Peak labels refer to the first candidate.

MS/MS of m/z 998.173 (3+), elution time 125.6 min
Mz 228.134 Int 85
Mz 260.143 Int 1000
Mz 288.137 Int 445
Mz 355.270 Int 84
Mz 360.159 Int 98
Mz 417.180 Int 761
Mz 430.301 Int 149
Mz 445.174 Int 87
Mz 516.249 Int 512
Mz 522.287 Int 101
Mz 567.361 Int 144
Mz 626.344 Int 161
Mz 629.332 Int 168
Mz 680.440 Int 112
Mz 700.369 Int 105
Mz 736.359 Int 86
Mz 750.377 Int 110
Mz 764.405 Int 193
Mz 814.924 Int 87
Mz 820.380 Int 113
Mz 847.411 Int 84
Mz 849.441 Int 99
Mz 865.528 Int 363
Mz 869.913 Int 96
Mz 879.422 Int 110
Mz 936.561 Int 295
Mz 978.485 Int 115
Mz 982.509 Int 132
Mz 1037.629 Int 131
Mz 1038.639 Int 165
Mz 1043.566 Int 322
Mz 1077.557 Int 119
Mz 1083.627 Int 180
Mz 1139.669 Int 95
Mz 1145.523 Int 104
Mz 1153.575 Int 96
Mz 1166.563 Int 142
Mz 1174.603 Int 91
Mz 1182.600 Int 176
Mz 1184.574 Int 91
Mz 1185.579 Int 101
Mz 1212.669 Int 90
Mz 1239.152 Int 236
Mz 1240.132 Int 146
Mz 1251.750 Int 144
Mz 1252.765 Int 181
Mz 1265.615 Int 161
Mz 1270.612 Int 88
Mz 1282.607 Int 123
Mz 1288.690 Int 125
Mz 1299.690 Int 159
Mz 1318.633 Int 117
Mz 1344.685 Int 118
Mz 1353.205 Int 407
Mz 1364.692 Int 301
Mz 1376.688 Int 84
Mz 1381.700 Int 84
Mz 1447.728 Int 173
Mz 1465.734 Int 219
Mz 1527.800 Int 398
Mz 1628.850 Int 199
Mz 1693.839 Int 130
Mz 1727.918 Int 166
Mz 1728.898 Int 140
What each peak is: 430.301 (y4), 567.361 (y5 +H), 680.440 (y6 +I), 865.528 (y8 +GQ), 936.561 (y9 +A), 1083.627 (y10 +F), 1212.669 (y11 +E), 1299.690 (y12 +S), 1527.800 (y14 +PM), 764.405 (y14++), 1628.850 (y15 +T), 814.924 (y15++), 1727.918 (y16 +V), 982.509 (y18++ +HV), 1182.600 (y22++), 1239.152 (y23++ +L), 1288.690 (y24++ +V), 1353.205 (y25++ +E), 288.137 (b2 +(cam)-MV), 417.180 (b3 +E), 516.249 (b4 +V), 629.332 (b5 +L), 700.369 (b6 +A), 1166.563 (b10), 1265.615 (b11 +V), 1364.692 (b12 +V), 1465.734 (b13 +T), 1693.839 (b15 +PM), 847.411 (b15++), 1344.685 (y25-NH3++), 1447.728 (b13-H2O), 260.143 (a2), 445.174 (internal PMSE)
What it could be:
1. (cam)-MVEVLAEEAHVVTPMSEFAGQIHAIVK, probability 25%
2. M(cam)VEVLAEEAHVVTPMSEFAGQIHAIVK, probability 10%
Localization is not certain.
Precursor neutral mass: 2991.497 Da

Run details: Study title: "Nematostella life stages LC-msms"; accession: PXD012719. The sample was sourced from Nematostella vectensis. enzyme=trypsin. Instrument: Q Exactive, HCD.